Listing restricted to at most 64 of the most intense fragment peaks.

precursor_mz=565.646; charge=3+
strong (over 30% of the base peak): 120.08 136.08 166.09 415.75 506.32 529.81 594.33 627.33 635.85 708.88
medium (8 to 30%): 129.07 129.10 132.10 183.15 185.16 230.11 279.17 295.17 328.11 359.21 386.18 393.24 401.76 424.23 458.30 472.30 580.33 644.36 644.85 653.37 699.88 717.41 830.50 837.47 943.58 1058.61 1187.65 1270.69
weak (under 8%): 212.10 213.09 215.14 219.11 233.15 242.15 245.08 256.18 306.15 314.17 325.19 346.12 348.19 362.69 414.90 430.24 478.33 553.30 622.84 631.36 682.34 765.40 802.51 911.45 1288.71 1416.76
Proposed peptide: VRHLPNLLDETQIF, confident
Monoisotopic mass: 1693.9152 Da
Share of listed intensity explained: 73%
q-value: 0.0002
Protein: MKI67 FHA domain-interacting nucleolar phosphoprotein (NIFK, Q9BYG3)
Protein positions: 49-62
Explained peaks:
120.08: b2-17^2
166.09: y1
529.81: b9^2
594.33: b10^2
635.85: b11-18^2
506.32: b4
415.75: b7^2
708.88: b12^2
644.85: b11^2
279.17: y2
472.30: b8^2
943.58: b8
830.50: b7
1270.69: b11-18
699.88: b12-18^2
1058.61: b9
359.21: b6^2
1187.65: b10
230.11: int. TQ
328.11: int. DET-18
393.24: b3
717.41: b6
478.33: a4
553.30: int. PNLLD
1288.71: b11
212.10: int. PN
245.08: int. DE
242.15: int. QI
346.12: int. DET
325.19: int. LPN
256.18: b2
682.34: int. PNLLDE
802.51: a7
1416.76: b12

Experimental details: Organism(s): Homo sapiens. enzyme=chymotrypsin. Instrument and fragmentation method: Q Exactive, HCD.